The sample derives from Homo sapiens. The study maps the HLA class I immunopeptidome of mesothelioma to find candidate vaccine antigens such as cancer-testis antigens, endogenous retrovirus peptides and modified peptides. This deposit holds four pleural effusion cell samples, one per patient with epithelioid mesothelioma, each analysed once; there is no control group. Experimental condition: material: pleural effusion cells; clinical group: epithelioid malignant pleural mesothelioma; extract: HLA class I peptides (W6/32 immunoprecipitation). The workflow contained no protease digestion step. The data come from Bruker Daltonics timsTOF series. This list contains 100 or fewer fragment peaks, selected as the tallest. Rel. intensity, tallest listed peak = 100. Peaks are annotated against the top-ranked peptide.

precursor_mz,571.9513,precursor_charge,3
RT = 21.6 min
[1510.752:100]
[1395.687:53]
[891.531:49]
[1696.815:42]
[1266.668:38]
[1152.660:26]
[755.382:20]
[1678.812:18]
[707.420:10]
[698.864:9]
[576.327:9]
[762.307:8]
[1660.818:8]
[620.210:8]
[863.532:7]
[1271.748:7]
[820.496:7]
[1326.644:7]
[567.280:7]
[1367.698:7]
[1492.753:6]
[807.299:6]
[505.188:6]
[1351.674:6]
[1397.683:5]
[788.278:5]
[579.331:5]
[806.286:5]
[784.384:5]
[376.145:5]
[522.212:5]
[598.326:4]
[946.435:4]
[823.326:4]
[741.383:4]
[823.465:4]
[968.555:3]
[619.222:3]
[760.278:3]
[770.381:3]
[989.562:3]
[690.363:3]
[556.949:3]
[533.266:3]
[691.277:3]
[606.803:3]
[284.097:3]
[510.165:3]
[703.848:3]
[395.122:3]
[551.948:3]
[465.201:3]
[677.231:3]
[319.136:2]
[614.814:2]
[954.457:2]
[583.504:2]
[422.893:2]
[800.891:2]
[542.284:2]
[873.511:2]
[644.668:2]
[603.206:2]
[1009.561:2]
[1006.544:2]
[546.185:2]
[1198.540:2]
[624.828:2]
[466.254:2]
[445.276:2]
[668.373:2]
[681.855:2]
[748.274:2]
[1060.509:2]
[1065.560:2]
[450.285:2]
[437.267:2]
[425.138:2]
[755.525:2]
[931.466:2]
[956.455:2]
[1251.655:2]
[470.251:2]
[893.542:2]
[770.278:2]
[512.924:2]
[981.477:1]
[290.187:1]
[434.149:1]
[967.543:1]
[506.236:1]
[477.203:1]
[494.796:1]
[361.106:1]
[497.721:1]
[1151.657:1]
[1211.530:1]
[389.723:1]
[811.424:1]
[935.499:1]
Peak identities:
319.136,y2 +NW
823.326,y6
800.891,y13²⁺
450.285,b4
707.420,b6 +KE
820.496,b7 +L
891.531,b8 +A
494.796,b9²⁺ +P
1151.657,b10 +Y
576.327,b10²⁺
1266.668,b11 +D
1395.687,b12 +E
755.382,b13²⁺ +N
546.185,y4-NH3
806.286,y6-NH3
873.511,b8-H2O
437.267,b8-H2O²⁺
624.828,b11-H2O²⁺
1492.753,b13-NH3
863.532,a8
376.145,internal PYD
505.188,internal PYDE
619.222,internal PYDEN
ID: LAKHKELAPYDENW (0.99)
PTMs: none | Formula: C79H116N20O23 | Intensity explained: 37% | Cleavages seen: 10 of 13 | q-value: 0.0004 | Species: Homo sapiens | Measured neutral mass: 1712.832 Da | Residues the ladder does not order: A2-H4, K5-E6